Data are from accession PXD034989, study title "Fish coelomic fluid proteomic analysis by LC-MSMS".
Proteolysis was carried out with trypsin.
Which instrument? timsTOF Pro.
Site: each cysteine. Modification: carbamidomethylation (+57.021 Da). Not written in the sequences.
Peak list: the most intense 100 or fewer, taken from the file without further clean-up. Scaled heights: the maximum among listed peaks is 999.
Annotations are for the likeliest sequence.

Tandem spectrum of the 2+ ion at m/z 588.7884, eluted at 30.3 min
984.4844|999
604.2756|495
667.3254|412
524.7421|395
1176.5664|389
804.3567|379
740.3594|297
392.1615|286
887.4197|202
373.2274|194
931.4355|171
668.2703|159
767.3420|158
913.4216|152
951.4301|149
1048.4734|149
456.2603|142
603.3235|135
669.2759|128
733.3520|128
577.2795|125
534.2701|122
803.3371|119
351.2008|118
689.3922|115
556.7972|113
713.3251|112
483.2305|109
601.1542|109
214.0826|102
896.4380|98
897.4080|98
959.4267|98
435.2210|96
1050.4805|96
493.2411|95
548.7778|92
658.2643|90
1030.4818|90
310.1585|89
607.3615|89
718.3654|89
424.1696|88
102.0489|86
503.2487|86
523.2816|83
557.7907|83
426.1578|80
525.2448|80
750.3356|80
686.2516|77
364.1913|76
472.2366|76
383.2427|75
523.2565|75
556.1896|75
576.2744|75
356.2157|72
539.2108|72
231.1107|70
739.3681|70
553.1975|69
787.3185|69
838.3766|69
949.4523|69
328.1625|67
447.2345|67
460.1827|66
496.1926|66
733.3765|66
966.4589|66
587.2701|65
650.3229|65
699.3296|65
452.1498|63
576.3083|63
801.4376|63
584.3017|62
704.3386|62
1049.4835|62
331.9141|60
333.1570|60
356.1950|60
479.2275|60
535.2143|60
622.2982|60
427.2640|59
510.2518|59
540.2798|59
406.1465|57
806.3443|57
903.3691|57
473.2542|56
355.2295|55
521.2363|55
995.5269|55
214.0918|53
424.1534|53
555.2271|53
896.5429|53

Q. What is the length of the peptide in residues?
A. The peptide is 9 residues long.

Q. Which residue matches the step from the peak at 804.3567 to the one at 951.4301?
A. Between the peaks lies a gap of 147.0734, matching phenylalanine (F), for which the residue mass is 147.0684.

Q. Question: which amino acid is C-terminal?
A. Lysine, symbol K.

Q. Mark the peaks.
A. b3-NH3 356.1950, y3-NH3 364.1913, b3 373.2274, b4-CH4SO 456.2603, y4 510.2518, y8^2+ 524.7421, y8^2+ 13C 525.2448, b5-CH4SO 603.3235, b5 667.3254, y6-CH4SO 740.3594, y6-NH3 787.3185, y6 804.3567, a7 931.4355, y7 951.4301, b7 959.4267, y8-CH4SO 984.4844, b8 1030.4818, y8 1048.4734, y8 13C 1049.4835, parent 1176.5664

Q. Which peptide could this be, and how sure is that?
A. KPFM[Oxidation]FEYAK
Confidence: 99%

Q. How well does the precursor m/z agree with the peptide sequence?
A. -5.3 ppm, based on a calculated m/z of 588.7915.